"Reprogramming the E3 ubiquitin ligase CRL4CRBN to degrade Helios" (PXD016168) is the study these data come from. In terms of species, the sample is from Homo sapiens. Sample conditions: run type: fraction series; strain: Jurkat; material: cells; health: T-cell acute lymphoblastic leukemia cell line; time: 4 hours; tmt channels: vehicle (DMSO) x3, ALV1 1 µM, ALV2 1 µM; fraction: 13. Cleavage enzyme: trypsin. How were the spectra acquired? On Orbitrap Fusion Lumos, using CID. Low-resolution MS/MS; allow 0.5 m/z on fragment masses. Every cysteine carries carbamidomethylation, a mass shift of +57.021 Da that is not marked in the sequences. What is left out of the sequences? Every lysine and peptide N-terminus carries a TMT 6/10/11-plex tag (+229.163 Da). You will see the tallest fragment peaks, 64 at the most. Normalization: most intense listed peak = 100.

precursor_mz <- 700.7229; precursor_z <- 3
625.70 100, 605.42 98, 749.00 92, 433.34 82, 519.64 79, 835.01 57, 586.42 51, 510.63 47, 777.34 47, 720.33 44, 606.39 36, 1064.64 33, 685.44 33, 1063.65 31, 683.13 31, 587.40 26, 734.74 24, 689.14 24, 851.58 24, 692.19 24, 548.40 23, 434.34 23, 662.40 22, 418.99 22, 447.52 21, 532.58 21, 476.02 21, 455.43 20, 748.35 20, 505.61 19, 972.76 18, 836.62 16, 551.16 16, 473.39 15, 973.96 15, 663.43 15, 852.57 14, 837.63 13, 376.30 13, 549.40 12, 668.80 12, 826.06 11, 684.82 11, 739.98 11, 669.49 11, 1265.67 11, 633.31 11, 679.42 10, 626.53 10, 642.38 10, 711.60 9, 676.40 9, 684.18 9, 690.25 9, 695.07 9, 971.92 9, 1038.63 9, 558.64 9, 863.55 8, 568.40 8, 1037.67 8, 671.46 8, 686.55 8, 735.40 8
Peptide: TAAILHGGSPDFVGN(deam)GK
P(correct): 0.98
Also possible: none in contention
Chemical formula: C88[13C]8H152N22[15N]2O28
Monoisotopic mass: 2099.1417 Da
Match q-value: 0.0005
Order not fixed by the main ion series: T1-A3, L5-H6, P10-D11, F12-V13
Ions assigned:
y1	376.30
b6(2+)	418.99
y2	433.34
y2 M+1	434.34
b7(2+)	447.52
b3	473.39
b8(2+)	476.02
b9(2+)	519.64
y8(2+)	532.58
y3	548.40
b4	586.42
y4	605.42
y4 M+1	606.39
b11(2+)	625.70
precursor-H2O(3+)	695.07
b14(2+)	777.34
b6	836.62
y6	851.58
y6 M+1	852.57
b9	1037.67
y8	1063.65